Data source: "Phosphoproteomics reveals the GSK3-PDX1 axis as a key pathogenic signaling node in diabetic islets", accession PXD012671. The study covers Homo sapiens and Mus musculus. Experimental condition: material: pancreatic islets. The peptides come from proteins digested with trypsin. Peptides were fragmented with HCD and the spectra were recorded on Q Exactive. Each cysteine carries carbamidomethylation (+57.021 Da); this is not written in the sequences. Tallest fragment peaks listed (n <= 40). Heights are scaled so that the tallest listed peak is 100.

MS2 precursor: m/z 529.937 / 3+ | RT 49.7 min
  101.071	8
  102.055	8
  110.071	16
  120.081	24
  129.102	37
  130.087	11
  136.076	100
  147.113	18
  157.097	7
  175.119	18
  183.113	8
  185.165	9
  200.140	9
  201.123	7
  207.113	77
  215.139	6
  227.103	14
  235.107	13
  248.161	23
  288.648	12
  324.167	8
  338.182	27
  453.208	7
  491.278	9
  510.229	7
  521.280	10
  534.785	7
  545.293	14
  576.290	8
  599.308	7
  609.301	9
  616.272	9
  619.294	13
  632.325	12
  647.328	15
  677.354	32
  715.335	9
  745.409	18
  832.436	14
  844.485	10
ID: AYGVESHVLSPAETK
ID confidence: firm
Lower-ranked matches: none close
Modified residues: none; Molecular formula: C70H110N18O24; Theoretical neutral mass: 1586.7940 Da; Explained intensity: 65%; Cleavages seen: 9 of 14; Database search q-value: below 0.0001; Organism: Homo sapiens
Peak identities:
  101.071	8 <n/a>
  102.055	8 <Imm-E>
  110.071	16 <Imm-H>
  120.081	24 <n/a>
  129.102	37 <y1-H2O>
  130.087	11 <y1-NH3>
  136.076	100 <Imm-Y>
  147.113	18 <y1>
  157.097	7 <internal GV>
  175.119	18 <n/a>
  183.113	8 <internal LS-H2O>
  185.165	9 <n/a>
  200.140	9 <n/a>
  201.123	7 <internal LS>
  207.113	77 <a2>
  215.139	6 <n/a>
  227.103	14 <n/a>
  235.107	13 <b2>
  248.161	23 <y2>
  288.648	12 <n/a>
  324.167	8 <internal SHV>
  338.182	27 <n/a>
  453.208	7 <internal VESH>
  491.278	9 <n/a>
  510.229	7 <n/a>
  521.280	10 <n/a>
  534.785	7 <y10^2>
  545.293	14 <y5>
  576.290	8 <n/a>
  599.308	7 <y11^2>
  609.301	9 <n/a>
  616.272	9 <n/a>
  619.294	13 <n/a>
  632.325	12 <y6>
  647.328	15 <n/a>
  677.354	32 <y13^2>
  715.335	9 <n/a>
  745.409	18 <y7>
  832.436	14 <n/a>
  844.485	10 <y8>